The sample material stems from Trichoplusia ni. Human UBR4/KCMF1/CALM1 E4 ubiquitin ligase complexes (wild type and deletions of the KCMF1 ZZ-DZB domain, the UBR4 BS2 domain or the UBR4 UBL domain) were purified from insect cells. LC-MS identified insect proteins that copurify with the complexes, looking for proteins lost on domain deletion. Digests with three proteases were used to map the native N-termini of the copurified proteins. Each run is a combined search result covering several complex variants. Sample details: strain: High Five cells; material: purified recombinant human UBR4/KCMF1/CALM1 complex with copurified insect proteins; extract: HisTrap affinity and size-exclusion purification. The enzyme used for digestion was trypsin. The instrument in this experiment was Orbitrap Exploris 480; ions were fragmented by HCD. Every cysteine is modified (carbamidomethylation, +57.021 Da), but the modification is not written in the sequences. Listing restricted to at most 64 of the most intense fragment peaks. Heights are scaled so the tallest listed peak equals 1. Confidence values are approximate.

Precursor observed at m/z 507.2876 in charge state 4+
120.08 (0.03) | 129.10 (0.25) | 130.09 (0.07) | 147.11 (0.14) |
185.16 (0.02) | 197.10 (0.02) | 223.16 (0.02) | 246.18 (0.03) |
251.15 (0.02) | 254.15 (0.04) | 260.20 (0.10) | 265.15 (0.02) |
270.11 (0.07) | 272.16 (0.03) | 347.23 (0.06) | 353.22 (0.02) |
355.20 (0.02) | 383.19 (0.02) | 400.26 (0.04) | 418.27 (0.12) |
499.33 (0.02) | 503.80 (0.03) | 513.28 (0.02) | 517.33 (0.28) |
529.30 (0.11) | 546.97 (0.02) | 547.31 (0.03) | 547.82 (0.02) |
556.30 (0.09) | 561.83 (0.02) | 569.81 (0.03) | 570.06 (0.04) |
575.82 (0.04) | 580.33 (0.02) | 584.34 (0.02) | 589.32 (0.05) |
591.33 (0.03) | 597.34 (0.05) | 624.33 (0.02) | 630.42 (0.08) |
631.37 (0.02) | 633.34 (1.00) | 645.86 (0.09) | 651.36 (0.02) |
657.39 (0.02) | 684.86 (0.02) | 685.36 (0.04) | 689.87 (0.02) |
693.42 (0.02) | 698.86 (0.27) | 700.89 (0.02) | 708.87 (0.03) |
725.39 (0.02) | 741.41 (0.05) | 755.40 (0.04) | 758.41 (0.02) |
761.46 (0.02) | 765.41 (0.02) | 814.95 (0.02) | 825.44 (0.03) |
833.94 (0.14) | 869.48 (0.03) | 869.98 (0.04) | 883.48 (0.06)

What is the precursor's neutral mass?
Neutral mass: 2025.121 Da; formula: (m/z − 1.00728) × 4.

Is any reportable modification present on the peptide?
No modifications to list.

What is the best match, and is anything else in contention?
GRLNRLPAAGSGDMIVATVK, secure

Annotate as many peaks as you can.
147.11: y1; 246.18: y2; 347.23: y3; 418.27: y4; 517.33: y5; 630.42: y6; 761.46: y7; 529.30: y16^3; 503.80: b10^2; 575.82: b12^2; 633.34: b13^2; 698.86: b14^2; 755.40: b15^2; 129.10: y1-H2O; 130.09: y1-NH3; 400.26: y4-H2O; 499.33: y5-H2O; 197.10: b2-NH3; 580.33: b5-NH3; 693.42: b6-NH3; 624.33: b13-H2O^2; 254.15: int VAT-H2O; 272.16: int VAT; 353.22: int LPAA

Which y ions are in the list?
y1, y2, y3, y4, y5, y6, y7 and y16.

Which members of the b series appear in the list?
b10, b12, b13, b14 and b15.